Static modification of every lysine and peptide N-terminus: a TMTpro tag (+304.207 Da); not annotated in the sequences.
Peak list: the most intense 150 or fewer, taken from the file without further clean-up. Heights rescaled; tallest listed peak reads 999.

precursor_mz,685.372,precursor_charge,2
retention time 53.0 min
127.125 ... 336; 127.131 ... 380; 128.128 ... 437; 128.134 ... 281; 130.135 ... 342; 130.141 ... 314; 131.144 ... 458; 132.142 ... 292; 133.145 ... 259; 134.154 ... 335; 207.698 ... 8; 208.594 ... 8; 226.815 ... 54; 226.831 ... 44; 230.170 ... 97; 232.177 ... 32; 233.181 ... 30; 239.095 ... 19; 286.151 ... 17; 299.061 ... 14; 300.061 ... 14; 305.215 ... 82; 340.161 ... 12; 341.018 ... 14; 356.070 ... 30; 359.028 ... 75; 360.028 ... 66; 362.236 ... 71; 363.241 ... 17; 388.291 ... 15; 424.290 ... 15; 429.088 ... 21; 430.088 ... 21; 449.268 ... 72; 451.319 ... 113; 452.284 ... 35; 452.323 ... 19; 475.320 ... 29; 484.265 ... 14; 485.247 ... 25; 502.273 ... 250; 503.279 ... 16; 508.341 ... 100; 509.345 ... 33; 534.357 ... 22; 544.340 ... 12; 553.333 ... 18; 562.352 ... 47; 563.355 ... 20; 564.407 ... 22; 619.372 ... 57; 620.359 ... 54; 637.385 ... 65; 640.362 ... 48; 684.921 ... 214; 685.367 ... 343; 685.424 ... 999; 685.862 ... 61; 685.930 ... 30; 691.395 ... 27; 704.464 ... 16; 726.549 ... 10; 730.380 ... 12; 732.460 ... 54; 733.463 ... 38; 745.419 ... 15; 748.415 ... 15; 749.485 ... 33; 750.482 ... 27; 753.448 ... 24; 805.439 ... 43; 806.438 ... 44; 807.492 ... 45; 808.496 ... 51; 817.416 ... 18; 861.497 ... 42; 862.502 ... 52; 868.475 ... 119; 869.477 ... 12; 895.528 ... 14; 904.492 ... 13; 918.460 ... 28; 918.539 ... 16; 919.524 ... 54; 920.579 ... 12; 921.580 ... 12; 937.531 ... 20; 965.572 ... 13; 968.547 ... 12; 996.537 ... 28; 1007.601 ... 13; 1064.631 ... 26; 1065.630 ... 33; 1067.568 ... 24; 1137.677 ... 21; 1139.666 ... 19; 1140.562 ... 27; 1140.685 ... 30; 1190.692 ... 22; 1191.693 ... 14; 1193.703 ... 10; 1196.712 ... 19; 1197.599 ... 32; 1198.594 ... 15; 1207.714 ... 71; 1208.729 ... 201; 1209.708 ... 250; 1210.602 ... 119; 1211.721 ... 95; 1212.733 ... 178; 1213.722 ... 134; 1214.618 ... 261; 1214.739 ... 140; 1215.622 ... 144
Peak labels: 502.273 is y4, 730.380 is y6, 817.416 is y7, 918.460 is y8, 452.284 is b1, 553.333 is b2, 640.362 is b3, 753.448 is b4, 868.475 is b5, 996.537 is b6, 1067.568 is b7, 286.151 is y2-NH3, 484.265 is y4-H2O, 485.247 is y4-NH3, 424.290 is a1, 305.215 is intact tag, 127.125 is tag reporter, 127.131 is tag reporter, 128.128 is tag reporter, 128.134 is tag reporter, 130.135 is tag reporter, 130.141 is tag reporter, 131.144 is tag reporter, 132.142 is tag reporter, 133.145 is tag reporter, 134.154 is tag reporter, 503.279 is y4 13C, 869.477 is b5 13C
Top candidate: FTSLDQAQR (very strong, 99%)
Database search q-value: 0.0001
Observed mass: 1368.729 Da
Residues whose order the peaks leave open: Q8-R9

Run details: Digestion was done with trypsin. Instrument | Orbitrap Fusion Lumos.